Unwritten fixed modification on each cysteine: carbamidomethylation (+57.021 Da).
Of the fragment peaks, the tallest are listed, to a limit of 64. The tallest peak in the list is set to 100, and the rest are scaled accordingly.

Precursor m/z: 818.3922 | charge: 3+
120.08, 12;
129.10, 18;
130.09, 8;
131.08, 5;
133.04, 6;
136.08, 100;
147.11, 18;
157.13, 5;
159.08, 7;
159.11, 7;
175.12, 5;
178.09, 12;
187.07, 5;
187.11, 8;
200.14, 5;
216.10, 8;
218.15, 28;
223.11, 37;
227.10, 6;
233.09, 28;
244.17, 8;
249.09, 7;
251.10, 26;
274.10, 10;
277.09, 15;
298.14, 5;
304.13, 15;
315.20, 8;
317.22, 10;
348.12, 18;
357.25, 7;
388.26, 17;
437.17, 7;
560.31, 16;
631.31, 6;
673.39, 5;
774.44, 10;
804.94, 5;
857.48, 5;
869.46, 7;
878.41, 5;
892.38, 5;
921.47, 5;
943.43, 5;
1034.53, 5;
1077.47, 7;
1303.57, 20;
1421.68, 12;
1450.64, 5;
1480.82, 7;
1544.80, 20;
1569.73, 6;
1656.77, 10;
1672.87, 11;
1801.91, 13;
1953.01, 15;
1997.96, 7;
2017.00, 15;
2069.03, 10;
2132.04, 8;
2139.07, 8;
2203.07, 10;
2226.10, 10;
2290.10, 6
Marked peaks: {"136.08": "imm. Y", "223.11": "a2", "233.09": "b2-H2O", "218.15": "y2", "251.10": "b2", "147.11": "y1", "129.10": "y1-H2O", "388.26": "y4", "560.31": "y6", "304.13": "b3-H2O", "1953.01": "y19-CH4SO", "2017.00": "y19", "1801.91": "y17", "1672.87": "y16", "317.22": "y3", "2203.07": "y21", "274.10": "internal SAD", "774.44": "y8", "2226.10": "y22-CH4SO", "130.09": "y1-NH3", "2139.07": "y21-CH4SO", "2132.04": "y20", "216.10": "internal SQ", "249.09": "internal M[Oxidation]T", "1480.82": "y15-CH4SO", "159.08": "internal SA", "437.17": "b4", "159.11": "y3++", "2290.10": "y22", "673.39": "y7", "857.48": "y9-CH4SO", "200.14": "y2-H2O", "921.47": "y9", "131.08": "internal SA-CO", "298.14": "internal PAE", "187.07": "internal AD"}
Best match: YSADSQEQGRPAEIM[Oxidation]TIGDAVAK, probability 99%
Mods: oxidation on M15
Molecular formula: C102H165N29O39S
Calculated mass: 2452.1540 Da
Error: +0.3 ppm
Share of listed intensity explained: 68%
Backbone bonds with an ion: 14 of 22
Precursor neutral mass: 2452.155 Da
Specificity: one end was not made by the enzyme
Order not shown by the fragments: S5-Q6, Q8-I14, G18-D19

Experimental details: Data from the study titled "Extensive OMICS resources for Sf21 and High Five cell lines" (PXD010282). The study covers Spodoptera frugiperda and Trichoplusia ni. Conditions of this sample: strain: Sf21; material: cells; extract: tryptic peptides, high pH reversed-phase prefractionated; method: MaxQuant Andromeda peak list, HCD FTMS. Digestion was done with trypsin. These are deconvoluted peaks, so an ion of higher charge, the precursor included, can appear at its 1+ m/z.